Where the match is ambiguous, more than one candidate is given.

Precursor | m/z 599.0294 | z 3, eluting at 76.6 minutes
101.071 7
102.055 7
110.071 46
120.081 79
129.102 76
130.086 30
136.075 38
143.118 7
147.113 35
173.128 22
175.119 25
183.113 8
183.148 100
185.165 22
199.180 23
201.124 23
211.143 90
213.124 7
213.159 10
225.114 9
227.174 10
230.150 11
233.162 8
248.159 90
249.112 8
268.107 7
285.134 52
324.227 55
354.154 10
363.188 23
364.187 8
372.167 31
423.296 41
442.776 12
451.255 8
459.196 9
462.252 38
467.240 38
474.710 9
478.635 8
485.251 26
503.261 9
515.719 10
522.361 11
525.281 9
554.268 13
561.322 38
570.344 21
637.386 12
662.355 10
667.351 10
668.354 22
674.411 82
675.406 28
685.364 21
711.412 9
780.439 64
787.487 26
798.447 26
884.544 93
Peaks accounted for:
y1	147.113
y2	248.159
y3	363.188
y4	462.252
y5	561.322
y6	674.411
y7	787.487
y8	884.544
y8^2	442.776
b2	285.134
b3	372.167
b4	485.251
b6	711.412
b7	798.447
y1-H2O	129.102
y1-NH3	130.086
y2-H2O	230.150
b3-H2O	354.154
b4-H2O	467.240
b7-H2O	780.439
internal SI-CO	173.128
internal SI-H2O	183.113
internal IP-CO	183.148
internal LV-CO	185.165
internal IL-CO	199.180
internal SI	201.124
internal IP	211.143
internal LV	213.159
internal IL	227.174
internal IPL	324.227
internal PLLV	423.296
internal PLLVV	522.361
internal PLLVVD	637.386
imm(H)	110.071
imm(F)	120.081
Peptide call: FHSILISIPLLVVDTK (secure)
Modified residues: none
Molecular formula: C86H143N19O22
Theoretical neutral mass: 1794.0655 Da
Precursor error: +0.5 ppm
Matched intensity: 81%
Bond coverage: 13 of 15
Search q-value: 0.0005
Organism: Drosophila melanogaster

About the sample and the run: The sample was obtained from Drosophila melanogaster. The sample: strain: w1118; material: ovary; genotype: wild type (control); time: 3-5 days old; treatment: Nxf3 immunoprecipitation; extract: anti-Nxf3 immunoprecipitate, on-bead trypsin digest. Proteolysis: trypsin. The spectra come from Q Exactive HF, and fragmentation was by HCD.